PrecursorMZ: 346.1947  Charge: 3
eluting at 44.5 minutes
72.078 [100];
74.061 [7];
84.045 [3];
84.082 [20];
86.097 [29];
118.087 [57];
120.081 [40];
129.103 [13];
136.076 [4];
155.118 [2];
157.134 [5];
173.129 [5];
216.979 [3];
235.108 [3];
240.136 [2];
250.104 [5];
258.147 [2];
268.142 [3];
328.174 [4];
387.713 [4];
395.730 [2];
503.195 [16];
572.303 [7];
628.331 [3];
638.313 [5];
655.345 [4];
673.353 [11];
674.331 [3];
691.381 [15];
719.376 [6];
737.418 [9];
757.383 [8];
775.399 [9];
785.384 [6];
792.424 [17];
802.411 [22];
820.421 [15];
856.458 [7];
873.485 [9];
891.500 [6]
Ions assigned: 118.087 -> y1; 258.147 -> b2; 572.303 -> b5; 719.376 -> b6; 820.421 -> b7; 240.136 -> b2-18; 802.411 -> b7-18; 691.381 -> a6; 792.424 -> a7; 72.078 -> Imm-V; 74.061 -> Imm-T; 84.045 -> Imm-E-18; 84.082 -> Imm-K-17; 120.081 -> Imm-F
Best hit: KEKADFTVV
Match probability: 99%
Modifications: none
Chemical formula: C47H77N11O15
Calculated mass: 1035.5601 Da
Precursor error: +2.1 ppm
Explained intensity: 64%
Backbone bonds with an ion: 5 of 8
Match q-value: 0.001
Protein's organism: Homo sapiens
Measured neutral mass: 1035.562 Da

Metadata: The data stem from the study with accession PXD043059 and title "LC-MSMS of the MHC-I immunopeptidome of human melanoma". Organism: Homo sapiens. The sample: extract: MHC class I immunoprecipitated peptides. Peptides analyzed as is, no protease digest. Spectrometer: orbitrap.